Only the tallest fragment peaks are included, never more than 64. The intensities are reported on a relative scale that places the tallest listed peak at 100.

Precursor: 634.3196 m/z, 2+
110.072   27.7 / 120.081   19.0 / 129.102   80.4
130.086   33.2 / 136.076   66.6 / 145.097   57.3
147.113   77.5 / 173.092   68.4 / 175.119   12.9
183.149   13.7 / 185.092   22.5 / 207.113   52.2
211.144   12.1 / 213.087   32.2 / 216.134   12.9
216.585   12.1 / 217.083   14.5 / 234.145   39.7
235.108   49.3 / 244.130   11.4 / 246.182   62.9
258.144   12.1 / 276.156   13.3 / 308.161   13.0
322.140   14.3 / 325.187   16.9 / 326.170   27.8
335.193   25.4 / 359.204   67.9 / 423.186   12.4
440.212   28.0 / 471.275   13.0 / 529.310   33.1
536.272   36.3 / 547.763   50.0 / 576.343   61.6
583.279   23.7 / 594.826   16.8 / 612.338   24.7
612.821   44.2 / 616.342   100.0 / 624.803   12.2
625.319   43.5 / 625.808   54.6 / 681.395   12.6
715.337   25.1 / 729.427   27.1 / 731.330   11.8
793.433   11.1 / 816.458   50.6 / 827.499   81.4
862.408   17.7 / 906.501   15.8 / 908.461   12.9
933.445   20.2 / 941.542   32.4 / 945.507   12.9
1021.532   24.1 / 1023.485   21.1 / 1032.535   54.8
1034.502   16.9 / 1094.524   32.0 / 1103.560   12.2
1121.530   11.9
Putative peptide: not identified

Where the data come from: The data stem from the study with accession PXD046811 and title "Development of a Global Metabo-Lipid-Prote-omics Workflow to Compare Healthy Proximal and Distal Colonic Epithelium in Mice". Sample origin: Mus musculus. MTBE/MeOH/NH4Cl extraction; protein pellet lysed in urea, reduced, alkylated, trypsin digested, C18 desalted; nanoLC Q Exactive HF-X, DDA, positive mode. Experimental condition: genotype: wild type; health: healthy. Digestion: trypsin. Mass spectrometer: Q Exactive HF-X. Fragmentation method: HCD.